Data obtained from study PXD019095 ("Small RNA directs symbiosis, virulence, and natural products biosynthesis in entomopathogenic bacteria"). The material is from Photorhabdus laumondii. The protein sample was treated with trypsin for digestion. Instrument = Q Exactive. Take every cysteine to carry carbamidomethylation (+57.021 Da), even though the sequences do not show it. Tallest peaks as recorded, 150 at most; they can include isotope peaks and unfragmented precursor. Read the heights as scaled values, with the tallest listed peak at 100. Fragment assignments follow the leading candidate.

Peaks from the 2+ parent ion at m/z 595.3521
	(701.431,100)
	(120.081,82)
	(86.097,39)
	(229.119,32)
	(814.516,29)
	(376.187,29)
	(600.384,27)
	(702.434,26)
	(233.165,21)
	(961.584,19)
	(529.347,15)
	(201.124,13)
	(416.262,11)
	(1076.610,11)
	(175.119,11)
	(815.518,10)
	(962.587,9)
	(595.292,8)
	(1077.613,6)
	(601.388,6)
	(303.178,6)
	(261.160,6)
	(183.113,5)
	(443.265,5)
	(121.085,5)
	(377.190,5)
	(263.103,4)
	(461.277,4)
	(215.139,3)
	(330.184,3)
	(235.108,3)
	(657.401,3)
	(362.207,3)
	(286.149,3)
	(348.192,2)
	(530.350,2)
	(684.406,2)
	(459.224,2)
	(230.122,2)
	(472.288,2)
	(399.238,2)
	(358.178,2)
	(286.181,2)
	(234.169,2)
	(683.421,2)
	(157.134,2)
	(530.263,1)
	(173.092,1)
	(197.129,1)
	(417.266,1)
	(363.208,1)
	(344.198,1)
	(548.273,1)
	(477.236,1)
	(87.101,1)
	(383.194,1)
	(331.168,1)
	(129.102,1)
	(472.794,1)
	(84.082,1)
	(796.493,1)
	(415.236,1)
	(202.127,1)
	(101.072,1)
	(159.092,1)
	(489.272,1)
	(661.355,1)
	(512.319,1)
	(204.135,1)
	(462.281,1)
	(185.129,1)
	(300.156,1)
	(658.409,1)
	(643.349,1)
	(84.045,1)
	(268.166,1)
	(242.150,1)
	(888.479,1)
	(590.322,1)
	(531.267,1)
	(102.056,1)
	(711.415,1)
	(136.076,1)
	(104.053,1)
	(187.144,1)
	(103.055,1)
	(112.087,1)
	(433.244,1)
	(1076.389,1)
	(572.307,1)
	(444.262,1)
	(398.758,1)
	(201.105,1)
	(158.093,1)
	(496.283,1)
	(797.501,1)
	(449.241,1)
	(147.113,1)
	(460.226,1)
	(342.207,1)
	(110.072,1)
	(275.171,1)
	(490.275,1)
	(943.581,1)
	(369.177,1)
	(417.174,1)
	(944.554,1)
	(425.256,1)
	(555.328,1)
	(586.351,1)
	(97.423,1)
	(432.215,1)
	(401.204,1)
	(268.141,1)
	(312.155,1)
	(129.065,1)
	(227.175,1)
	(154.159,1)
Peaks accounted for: 175.12: y1, 303.18: y2, 416.26: y3, 529.35: y4, 600.38: y5, 701.43: y6, 814.52: y7, 961.58: y8, 1076.61: y9, 229.12: b2, 376.19: b3, 489.27: b4, 590.32: b5, 661.36: b6, 158.09: y1-NH3, 286.15: y2-NH3, 399.24: y3-NH3, 512.32: y4-NH3, 683.42: y6-H2O, 684.41: y6-NH3, 398.76: y7-H2O++, 943.58: y8-H2O, 944.55: y8-NH3, 472.29: y8-H2O++, 358.18: b3-H2O, 572.31: b5-H2O, 643.35: b6-H2O, 201.12: a2, 348.19: a3, 461.28: a4, 586.35: precursor-H2O++, 157.13: int(AL-CO), 173.09: int(TA), 185.13: int(AL), 187.14: int(IT-CO), 197.13: int(IT-H2O), 215.14: int(IT), 227.18: int(LL), 233.17: int(FI-CO), 235.11: int(DF-CO), 242.15: int(LQ), 261.16: int(FI), 263.10: int(DF), 268.17: int(ITA-H2O), 286.18: int(ITA), 344.20: int(FIT-H2O), 362.21: int(FIT), 433.24: int(FITA), 477.24: int(DFIT), 84.05: imm(Q-NH3), 86.10: imm(L/I), 101.07: imm(Q), 112.09: imm(R-NH3), 120.08: imm(F), 87.10: imm(L/I) 13C, 121.09: imm(F) 13C, 202.13: a2 13C, 230.12: b2 13C, 234.17: int(FI-CO) 13C, 363.21: int(FIT) 13C, 377.19: b3 13C, 417.27: y3 13C, 462.28: a4 13C, 472.79: y8-H2O++ 13C, 490.28: b4 13C, 530.35: y4 13C, 601.39: y5 13C, 702.43: y6 13C, 815.52: y7 13C, 962.59: y8 13C, 1077.61: y9 13C
Candidates:
1. LDFITALLQR 0.99
Formula: C55H92N14O15
Calculated monoisotopic mass: 1188.6867 Da
Error: +2.5 ppm
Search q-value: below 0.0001
Protein: 4-hydroxyphenylacetate 3-monooxygenase, oxygenase component (hpaB, A0A6L9JNE8)
Residues: 313-322
Taxon: Photorhabdus laumondii
Measured neutral mass: 1188.690 Da
Residues the ladder does not order: none